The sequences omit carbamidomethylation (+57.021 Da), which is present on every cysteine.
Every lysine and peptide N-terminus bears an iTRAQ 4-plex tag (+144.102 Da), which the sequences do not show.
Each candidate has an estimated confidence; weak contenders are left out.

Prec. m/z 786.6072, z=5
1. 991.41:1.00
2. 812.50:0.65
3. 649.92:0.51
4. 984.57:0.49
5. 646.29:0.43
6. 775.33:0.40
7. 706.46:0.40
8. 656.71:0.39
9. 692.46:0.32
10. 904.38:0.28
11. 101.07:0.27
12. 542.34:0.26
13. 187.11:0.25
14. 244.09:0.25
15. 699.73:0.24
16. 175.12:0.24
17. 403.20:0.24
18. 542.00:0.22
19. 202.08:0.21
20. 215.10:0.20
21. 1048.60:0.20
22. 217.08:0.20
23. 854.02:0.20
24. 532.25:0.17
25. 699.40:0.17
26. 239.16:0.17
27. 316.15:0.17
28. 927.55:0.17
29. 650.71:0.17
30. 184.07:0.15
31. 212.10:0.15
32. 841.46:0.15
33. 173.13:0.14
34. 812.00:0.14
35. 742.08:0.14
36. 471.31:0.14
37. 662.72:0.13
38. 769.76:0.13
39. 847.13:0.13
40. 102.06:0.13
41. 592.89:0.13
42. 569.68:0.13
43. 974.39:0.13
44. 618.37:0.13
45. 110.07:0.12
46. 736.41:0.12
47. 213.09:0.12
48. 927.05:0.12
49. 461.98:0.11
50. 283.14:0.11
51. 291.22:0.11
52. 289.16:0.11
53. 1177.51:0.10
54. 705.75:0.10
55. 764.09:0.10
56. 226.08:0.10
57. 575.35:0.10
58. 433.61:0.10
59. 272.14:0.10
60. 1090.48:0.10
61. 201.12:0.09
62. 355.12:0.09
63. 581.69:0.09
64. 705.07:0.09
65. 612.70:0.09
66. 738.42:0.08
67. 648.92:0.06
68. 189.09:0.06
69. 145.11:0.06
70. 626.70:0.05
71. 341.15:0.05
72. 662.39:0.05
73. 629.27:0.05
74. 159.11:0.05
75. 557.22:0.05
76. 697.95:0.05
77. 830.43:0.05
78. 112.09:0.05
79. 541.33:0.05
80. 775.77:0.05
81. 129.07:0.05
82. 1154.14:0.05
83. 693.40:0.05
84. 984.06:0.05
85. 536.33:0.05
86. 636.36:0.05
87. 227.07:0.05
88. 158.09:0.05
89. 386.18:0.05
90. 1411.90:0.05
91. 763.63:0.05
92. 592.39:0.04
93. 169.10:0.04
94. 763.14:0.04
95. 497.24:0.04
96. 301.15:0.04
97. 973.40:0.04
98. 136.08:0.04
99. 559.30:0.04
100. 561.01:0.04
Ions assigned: y1 175.12, y2 289.16, y3 403.20, y4 532.25, y5 646.29, y6 775.33, y7 904.38, y8 991.41, y9 1090.48, y10 1177.51, b6²⁺ 592.89, b7²⁺ 649.92, b7³⁺ 433.61, b8 1411.90, b8²⁺ 706.46, b8³⁺ 471.31, b10²⁺ 812.50, b10³⁺ 542.00, b12²⁺ 927.05, b12³⁺ 618.37, b13²⁺ 984.57, b13³⁺ 656.71, b14²⁺ 1048.60, b14³⁺ 699.40, b15³⁺ 742.08, b16³⁺ 775.77, b18³⁺ 847.13, y1-NH3 158.09, y2-NH3 272.14, y3-NH3 386.18, y5-NH3 629.27, y8-H2O 973.40, y8-NH3 974.39, b8-NH3²⁺ 697.95, b11-H2O²⁺ 854.02, b16-H2O²⁺ 1154.14, internal-SV-CO 159.11, internal-SV-H2O 169.10, internal-TV-CO 173.13, internal-NS-H2O 184.07, internal-SV 187.11, internal-DT-CO 189.09, internal-TV 201.12, internal-NS 202.08, internal-PD 213.09, internal-VD 215.10, internal-DT 217.08, internal-EN-H2O 226.08, internal-EN 244.09, internal-VNS-H2O 283.14, internal-VNS 301.15, internal-TVD 316.15, internal-PDTQD 557.22, imm Q 101.07, imm E 102.06, imm R-NH3 112.09, whole tag 145.11, b10³⁺+i 542.34, b14³⁺+i 699.73, b12²⁺+i 927.55
ID: KRPKLENLPDTQDQQTVDVNSVSEENENNR, high, 99%
Chemical formula: C154[13C]9H270N49[15N]3O60 | Theoretical neutral mass: 3927.9888 Da | Error: +2.8 ppm | Intensity explained: 76% | From protein: STE20-like serine/threonine-protein kinase (Slk, O54988) | Taxon: Mus musculus | Neutral mass: 3928.000 Da | Residues the ladder does not order: K1-E6, P9-D10, T11-Q12, V17-D18, V19-N20

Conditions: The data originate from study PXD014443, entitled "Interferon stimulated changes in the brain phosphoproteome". The sample was sourced from Mus musculus. Sample conditions: material: primary astrocytes; extract: singly phosphorylated peptides; fraction: 2. Peptides were produced with trypsin as the protease. These spectra were measured on Q Exactive.